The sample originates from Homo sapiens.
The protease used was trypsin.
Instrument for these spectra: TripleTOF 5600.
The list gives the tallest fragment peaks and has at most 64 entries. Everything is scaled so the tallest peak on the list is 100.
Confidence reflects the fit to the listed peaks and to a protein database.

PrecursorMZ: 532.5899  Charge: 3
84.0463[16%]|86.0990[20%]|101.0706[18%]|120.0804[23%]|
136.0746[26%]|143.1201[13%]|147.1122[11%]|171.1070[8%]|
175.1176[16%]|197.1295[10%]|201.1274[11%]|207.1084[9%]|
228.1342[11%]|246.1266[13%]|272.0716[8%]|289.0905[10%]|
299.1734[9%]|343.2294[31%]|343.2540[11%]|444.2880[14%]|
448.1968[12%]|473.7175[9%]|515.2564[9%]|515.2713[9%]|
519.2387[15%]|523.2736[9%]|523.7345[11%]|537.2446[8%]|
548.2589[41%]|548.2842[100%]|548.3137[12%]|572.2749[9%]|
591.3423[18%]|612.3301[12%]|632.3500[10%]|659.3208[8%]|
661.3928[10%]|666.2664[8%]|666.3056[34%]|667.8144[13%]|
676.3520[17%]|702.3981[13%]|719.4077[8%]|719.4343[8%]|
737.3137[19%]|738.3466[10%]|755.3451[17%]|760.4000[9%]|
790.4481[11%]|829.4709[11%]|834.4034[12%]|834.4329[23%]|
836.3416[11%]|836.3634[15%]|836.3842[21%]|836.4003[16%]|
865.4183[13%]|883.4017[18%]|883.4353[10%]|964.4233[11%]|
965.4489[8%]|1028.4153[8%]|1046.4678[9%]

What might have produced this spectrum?
- GLQSFVQC[Carbamidomethyl]QPFER - 0.99

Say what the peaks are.
y1+ 175.1176
y4+ 548.2842
y5+ 676.3520
y6+ 836.3634
y7+ 964.4233
b3+ 299.1734
b6+ 632.3500
b7+ 760.4000
y5-NH3+ 659.3208
y7-H2O++ 473.7175
y8-NH3+ 1046.4678
y8-NH3++ 523.7345
b5-H2O+ 515.2564
a2+ 143.1201
imm(L/I) 86.0990
imm(Q) 101.0706
imm(F) 120.0804

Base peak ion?
m/z 548.2842, ion y4+, the last 4 residues (PFER), charge 1+.

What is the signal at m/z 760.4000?
Identity of m/z 760.4000: b7+ - the first 7 residues (GLQSFVQ), charge 1+.